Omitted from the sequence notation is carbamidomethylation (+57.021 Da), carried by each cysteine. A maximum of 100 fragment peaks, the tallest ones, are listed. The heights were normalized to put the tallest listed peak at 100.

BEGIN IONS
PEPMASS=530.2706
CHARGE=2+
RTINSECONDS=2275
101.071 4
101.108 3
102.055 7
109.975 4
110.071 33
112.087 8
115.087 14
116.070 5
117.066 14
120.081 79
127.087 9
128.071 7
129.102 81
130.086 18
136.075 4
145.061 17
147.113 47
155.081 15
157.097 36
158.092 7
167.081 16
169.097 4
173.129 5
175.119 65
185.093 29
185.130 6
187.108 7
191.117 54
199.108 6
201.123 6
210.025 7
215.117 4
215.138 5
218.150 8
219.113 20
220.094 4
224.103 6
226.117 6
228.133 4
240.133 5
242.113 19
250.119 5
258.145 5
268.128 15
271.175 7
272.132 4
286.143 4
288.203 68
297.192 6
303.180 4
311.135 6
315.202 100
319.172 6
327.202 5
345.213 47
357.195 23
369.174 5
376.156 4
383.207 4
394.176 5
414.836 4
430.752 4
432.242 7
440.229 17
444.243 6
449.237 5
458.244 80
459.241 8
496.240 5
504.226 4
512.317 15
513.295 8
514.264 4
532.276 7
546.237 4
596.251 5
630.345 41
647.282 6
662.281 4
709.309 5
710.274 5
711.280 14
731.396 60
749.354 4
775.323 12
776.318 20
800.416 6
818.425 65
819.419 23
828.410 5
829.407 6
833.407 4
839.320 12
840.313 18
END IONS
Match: SGPSTVSEPAK
Posterior probability: 0.99
Also possible: none found
Mods: none
Chemical formula: C44H74N12O18
Error: +2.1 ppm
Taxon: Homo sapiens
Measured neutral mass: 1058.527 Da
Residues whose order the peaks leave open: S1-G2, V6-S7
Labelled peaks:
mz,ion
315.202,y3
129.102,y1-H2O
458.244,y9 2+
818.425,y8
731.396,y7
147.113,y1
630.345,y6
357.195,y7-H2O 2+
242.113,b3
130.086,y1-NH3
145.061,b2
117.066,a2
218.150,y2
102.055,imm E
201.123,y2-NH3
444.243,y4
800.416,y8-H2O
311.135,b4-H2O
297.192,y3-H2O
224.103,b3-H2O
449.237,y9-H2O 2+
101.108,imm K

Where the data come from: The specimen is from Homo sapiens. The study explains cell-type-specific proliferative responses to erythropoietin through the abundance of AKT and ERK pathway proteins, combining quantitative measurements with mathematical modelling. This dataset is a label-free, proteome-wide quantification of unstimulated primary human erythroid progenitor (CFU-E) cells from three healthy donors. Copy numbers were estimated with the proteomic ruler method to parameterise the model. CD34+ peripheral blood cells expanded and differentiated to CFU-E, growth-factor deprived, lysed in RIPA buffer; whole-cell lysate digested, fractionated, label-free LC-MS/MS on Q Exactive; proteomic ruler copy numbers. The sample: strain: primary erythroid progenitor (CFU-E) cells; material: whole cell lysate; clinical group: healthy donor; treatment: unstimulated, growth factor deprived; method: label-free LC-MS/MS, Q Exactive. The protein sample was treated with trypsin for digestion. Precursors were fragmented using HCD.